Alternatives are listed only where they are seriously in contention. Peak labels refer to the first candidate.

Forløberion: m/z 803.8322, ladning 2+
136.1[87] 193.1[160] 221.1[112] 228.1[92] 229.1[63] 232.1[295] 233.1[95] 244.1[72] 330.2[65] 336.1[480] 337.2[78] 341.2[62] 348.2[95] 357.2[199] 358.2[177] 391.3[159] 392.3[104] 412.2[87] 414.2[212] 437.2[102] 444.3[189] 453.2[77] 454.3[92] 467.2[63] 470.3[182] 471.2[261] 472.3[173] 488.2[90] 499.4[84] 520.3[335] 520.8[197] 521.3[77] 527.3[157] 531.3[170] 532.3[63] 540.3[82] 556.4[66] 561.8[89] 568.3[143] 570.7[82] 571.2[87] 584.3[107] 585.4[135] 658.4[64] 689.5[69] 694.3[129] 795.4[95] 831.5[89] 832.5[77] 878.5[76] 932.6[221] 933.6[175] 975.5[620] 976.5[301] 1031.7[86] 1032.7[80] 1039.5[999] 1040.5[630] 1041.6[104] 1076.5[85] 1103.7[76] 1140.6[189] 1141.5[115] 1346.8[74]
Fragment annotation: {"136.1": "imm. Y", "193.1": "a2+", "221.1": "b2+", "232.1": "y2+", "330.2": "y3-NH3+", "336.1": "b3+", "444.3": "y4+", "467.2": "b4+", "520.3": "y9++", "531.3": "y5+", "532.3": "y5+ iso1", "540.3": "a5+", "568.3": "b5+", "570.7": "y10++", "694.3": "y6+", "1039.5": "y9+", "1040.5": "y9+ iso1", "1076.5": "b9+", "1140.6": "y10+", "1141.5": "y10+ iso1"}
Proposed sequence: GYDMTPTM[+15.9949]YSPDGR
Estimated probability: 0.99
Other candidates: none
Modified residues: oxidation on M8 | Molecular formula: C67H99N17O25S2 | Precursor error: +3.7 ppm | Protein's organism: Nitrosopumilus maritimus | Measured neutral mass: 1605.650 Da | Residues whose order the peaks leave open: G1-Y2, P6-M8, P11-D12, G13-R14

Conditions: The biological source of the sample is Nitrosopumilus maritimus SCM1. Conditions of this sample: strain: SCM1; material: whole cells; medium: trace metal clean medium with 1 mM ammonia. The protease here was trypsin. Acquired on Orbitrap Fusion. Expect fragment mass errors of up to 0.5 m/z.